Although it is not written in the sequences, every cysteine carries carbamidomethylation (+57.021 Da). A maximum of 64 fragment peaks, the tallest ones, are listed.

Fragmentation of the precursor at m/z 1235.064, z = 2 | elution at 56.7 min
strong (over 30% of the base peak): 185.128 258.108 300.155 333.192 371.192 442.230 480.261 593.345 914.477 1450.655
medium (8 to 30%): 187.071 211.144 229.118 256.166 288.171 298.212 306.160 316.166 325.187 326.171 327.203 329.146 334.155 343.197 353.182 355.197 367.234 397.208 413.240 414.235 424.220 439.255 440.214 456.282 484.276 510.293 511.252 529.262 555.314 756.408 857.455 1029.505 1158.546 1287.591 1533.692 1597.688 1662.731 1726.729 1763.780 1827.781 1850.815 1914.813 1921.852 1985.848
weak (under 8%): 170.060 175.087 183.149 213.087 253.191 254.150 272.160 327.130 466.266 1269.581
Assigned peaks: internal-AIDA = 371.192, internal-AID = 300.155, y2 = 333.192, y3 = 480.261, b2 = 185.128, y7 = 914.477, internal-DAA = 258.108, y4 = 593.345, y11 = 1450.655, y5 = 756.408, y15 = 1914.813, y15-CH4SO = 1850.815, b4 = 413.240, y10 = 1287.591, y9 = 1158.546, y8 = 1029.505, internal-ID = 229.118, y12 = 1597.688, internal-DA = 187.071, b5 = 484.276, y12-CH4SO = 1533.692, internal-FW = 334.155, b6 = 555.314, y14 = 1827.781, y14-CH4SO = 1763.780, y2-NH3 = 316.166, y13-CH4SO = 1662.731, y13 = 1726.729, y16-CH4SO = 1921.852, internal-YLF = 424.220, y16 = 1985.848, a5 = 456.282, internal-FW-CO = 306.160, y6 = 857.455, b3 = 298.212, y10-H2O = 1269.581, b5-H2O = 466.266
Best match: LAIDAASTEM(+15.99)YQ(+0.98)EDGTYLFWK (very high, 99%)
Formula: C112H161N23O38S
Monoisotopic mass: 2468.1094 Da
Matched intensity: 74%
Species: Acetivibrio thermocellus
Measured neutral mass: 2468.113 Da
Order not shown by the fragments: L1-A2, W20-K21

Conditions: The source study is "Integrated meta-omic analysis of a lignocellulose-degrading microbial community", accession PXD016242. Recorded for this sample: organism: SEM1b microbial consortium (Ruminiclostridium thermocellum, Coprothermobacter proteolyticus, Methanothermobacter thermautotrophicus and others); material: cells from culture; medium: spruce cellulose medium; time: 23 h. Digestion: trypsin. Acquisition: HCD on Q Exactive.